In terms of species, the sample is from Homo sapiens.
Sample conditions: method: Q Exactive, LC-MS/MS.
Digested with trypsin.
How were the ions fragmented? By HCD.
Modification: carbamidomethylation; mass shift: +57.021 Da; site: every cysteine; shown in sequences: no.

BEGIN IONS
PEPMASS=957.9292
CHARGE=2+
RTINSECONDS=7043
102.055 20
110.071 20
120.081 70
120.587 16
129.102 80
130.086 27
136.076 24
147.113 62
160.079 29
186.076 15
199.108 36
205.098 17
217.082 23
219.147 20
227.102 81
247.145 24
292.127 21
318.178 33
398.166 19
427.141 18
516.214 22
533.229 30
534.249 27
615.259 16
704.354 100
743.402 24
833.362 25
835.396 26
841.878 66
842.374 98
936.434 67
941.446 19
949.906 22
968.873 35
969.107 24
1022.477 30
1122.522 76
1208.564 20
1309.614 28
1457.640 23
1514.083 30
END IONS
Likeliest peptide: MTPENGYWTMGLTDGNK
Chance of being right: 0.90
Could also be: nothing close
Mods: none
Calculated mass: 1913.8288 Da
Precursor error: +7.9 ppm
Intensity explained: 52%
Bonds covered: 8 of 16
Order not shown by the fragments: M1-T2, P3-Y7, G11-L12, T13-D14, G15-N16
Marked peaks:
y7	704.354
y15²⁺ M+1	842.374
y1-H2O	129.102
y10	1122.522
y9	936.434
y15²⁺	841.878
y1	147.113
y3	318.178
y1-NH3	130.086
y5	534.249
y8	835.396
y15-NH3²⁺	833.362
immonium Y	136.076
immonium E	102.055
int(PENG)	398.166
a2	205.098